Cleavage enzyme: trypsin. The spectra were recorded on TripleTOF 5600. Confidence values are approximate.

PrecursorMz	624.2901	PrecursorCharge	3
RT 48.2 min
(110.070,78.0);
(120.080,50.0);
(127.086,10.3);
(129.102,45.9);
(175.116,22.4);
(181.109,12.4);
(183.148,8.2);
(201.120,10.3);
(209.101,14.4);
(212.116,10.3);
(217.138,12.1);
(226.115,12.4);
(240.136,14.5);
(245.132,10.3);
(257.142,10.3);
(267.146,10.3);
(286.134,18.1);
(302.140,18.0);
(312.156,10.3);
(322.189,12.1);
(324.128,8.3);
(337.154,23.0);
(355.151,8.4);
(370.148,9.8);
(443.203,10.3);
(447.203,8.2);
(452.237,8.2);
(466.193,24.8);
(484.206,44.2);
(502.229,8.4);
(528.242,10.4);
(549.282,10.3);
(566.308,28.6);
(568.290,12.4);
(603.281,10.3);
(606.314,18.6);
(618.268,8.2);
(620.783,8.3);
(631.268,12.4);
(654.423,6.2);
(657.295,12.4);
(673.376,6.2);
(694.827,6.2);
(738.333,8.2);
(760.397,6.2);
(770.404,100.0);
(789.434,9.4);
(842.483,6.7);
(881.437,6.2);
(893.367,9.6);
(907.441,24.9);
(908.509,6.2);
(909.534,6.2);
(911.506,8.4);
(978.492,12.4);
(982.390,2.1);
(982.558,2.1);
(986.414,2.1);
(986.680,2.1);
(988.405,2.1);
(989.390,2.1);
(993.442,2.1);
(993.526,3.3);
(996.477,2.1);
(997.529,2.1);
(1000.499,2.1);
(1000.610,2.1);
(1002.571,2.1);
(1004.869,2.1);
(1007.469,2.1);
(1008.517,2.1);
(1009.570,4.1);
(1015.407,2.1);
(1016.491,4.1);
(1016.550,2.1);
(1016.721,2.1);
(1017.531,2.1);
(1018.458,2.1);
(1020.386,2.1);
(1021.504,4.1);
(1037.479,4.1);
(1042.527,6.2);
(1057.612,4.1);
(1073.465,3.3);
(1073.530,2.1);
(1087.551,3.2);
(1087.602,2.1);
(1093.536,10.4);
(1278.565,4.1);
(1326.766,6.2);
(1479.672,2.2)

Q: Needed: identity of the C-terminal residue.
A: Arginine, written R.

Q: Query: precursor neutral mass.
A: Multiplying (m/z − 1.00728) by 3 gives a neutral mass of 1869.848 Da.

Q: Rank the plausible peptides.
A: (-17.03)-QDKEFFDAHFGPFFR (prob. 0.99)

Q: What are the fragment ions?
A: imm. H (110.070); imm. F (120.080); y1 (175.116); int(AH-28) (181.109); int(AH) (209.101); y2 (322.189); int(DAH) (324.128); b3-18 (337.154); y3-17 (452.237); b4-18 (466.193); b4 (484.206); y4-17 (549.282); y4 (566.308); a5 (603.281); y5-17 (606.314); b5 (631.268); y6 (770.404); b7 (893.367); y7 (907.441); y8 (978.492); y9 (1093.536)

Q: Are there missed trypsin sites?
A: 1, C-terminal to K3.

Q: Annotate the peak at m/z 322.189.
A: That peak, m/z 322.189, is y2: the last 2 residues (FR), charge 1+.